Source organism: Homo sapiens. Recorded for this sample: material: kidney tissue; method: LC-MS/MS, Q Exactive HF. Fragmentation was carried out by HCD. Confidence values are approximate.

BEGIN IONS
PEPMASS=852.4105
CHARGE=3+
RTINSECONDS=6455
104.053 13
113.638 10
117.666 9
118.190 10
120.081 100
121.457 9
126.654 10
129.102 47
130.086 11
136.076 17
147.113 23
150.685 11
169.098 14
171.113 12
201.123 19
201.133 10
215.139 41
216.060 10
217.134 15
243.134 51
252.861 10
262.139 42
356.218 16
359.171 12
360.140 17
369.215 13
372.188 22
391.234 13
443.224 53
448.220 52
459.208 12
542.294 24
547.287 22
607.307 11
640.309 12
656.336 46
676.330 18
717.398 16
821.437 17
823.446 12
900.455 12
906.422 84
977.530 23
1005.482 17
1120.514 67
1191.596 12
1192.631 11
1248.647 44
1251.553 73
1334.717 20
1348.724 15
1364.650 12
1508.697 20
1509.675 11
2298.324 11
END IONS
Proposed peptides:
1) VSNAAVNPFFGSIMDVTEEVWDK (prob. 50%)
2) VSNAAVNPFFGSLMDVTEEVWDK (prob. 50%)
Leucine and isoleucine cannot be told apart here.
Interpreted peaks under the best match: M immonium 104.05, F immonium 120.08, y1-H2O 129.10, y1-NH3 130.09, y1 147.11, b2-H2O 169.10, internal-AV 171.11, internal-SI 201.12, y2 262.14, internal-NPF 359.17, internal-TEE 360.14, b4 372.19, b5 443.22, y3 448.22, internal-VTEE 459.21, b6 542.29, y4 547.29, b7 656.34, y5 676.33, b9 900.46, y7 906.42, y8 1005.48, y9 1120.51, y10 1251.55, y11 1364.65, y13 1508.70